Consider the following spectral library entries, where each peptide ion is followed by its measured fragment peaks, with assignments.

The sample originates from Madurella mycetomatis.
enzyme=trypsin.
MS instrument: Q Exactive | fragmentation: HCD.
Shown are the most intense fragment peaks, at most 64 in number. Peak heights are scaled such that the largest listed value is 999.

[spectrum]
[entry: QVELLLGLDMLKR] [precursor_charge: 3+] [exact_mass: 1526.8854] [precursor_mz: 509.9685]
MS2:
143.118;157,
155.118;135,
157.133;83,
174.906;73,
175.119;406 [y1],
182.129;207,
183.113;373,
197.128;127,
199.181;238 [int LL-CO],
200.139;277 [a2],
201.122;69,
210.124;136 [b2-H2O],
211.108;149 [b2-NH3],
215.139;213 [int EL-CO],
227.176;81 [int LL],
229.119;94 [int VE],
243.135;208 [int EL],
286.185;107 [y2-NH3],
303.215;119 [y2],
339.167;212 [b3-H2O],
393.828;114,
416.299;178 [y3],
452.251;495 [b4-H2O],
547.341;542 [y4],
565.336;179 [b5-H2O],
623.668;103,
662.369;523 [y5],
775.454;150 [y6],
832.471;999 [y7],
945.557;296 [y8],
995.557;457,
1083.664;145,
1291.860;134
Match probability: 99%